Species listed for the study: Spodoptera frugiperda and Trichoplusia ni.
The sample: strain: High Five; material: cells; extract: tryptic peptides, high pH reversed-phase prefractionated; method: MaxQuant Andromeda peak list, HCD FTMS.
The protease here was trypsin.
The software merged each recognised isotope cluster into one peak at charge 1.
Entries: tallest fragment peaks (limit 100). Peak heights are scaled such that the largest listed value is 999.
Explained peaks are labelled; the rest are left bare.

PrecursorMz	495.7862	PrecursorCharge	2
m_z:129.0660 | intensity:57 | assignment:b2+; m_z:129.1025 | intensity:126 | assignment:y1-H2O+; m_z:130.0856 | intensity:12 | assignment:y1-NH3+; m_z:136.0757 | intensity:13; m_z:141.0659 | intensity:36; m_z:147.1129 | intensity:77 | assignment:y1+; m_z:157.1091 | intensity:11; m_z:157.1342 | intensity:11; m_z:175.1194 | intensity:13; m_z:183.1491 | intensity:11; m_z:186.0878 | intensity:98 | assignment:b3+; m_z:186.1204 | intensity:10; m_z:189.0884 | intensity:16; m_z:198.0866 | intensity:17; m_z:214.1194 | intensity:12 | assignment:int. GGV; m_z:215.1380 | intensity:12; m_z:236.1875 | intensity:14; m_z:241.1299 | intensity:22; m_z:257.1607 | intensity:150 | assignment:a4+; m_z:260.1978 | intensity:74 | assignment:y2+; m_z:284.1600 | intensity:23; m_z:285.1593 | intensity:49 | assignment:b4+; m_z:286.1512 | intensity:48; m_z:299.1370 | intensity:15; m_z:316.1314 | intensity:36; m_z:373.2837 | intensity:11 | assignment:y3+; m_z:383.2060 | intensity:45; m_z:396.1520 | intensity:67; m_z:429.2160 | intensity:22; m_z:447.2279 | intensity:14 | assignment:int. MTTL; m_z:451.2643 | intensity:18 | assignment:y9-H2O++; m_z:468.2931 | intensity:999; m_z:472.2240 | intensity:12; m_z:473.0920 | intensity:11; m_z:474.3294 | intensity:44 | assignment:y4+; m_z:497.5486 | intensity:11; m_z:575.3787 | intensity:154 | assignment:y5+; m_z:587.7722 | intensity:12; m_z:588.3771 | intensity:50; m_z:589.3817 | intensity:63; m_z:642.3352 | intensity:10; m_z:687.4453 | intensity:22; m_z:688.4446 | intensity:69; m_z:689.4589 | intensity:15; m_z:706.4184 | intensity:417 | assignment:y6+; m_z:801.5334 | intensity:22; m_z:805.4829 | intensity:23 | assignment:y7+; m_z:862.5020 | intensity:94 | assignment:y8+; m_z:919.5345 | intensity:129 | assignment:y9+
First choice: AGGVMTTLIK
Probability: 99%
PTMs: none; Elemental formula: C43H79N11O13S; Calculated mass: 989.5580 Da; Explained intensity: 47%; Backbone bonds with an ion: 9 of 9; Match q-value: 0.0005; Neutral mass: 989.558 Da